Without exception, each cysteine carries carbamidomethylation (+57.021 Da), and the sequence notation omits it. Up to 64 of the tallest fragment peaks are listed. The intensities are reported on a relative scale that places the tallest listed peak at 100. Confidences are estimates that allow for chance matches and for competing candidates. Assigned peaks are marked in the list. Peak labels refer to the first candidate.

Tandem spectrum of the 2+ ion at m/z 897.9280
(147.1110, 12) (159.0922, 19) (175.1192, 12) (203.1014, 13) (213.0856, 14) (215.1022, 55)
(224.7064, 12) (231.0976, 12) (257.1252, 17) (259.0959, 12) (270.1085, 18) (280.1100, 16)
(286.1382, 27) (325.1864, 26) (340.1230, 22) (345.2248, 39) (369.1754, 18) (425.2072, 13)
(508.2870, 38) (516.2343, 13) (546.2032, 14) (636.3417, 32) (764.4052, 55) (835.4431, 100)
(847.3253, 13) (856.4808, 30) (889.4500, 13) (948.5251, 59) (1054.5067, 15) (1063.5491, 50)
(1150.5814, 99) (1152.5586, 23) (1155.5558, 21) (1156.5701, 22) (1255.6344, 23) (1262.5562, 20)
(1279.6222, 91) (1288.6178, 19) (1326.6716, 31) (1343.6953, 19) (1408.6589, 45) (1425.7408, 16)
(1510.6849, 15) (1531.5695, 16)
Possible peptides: none found
Observed mass: 1793.841 Da

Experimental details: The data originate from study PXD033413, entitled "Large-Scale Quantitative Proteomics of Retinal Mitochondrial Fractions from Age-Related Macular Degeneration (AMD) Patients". Sample source (organism): Homo sapiens. The peptides result from digestion with trypsin. The data come from Orbitrap Fusion Lumos.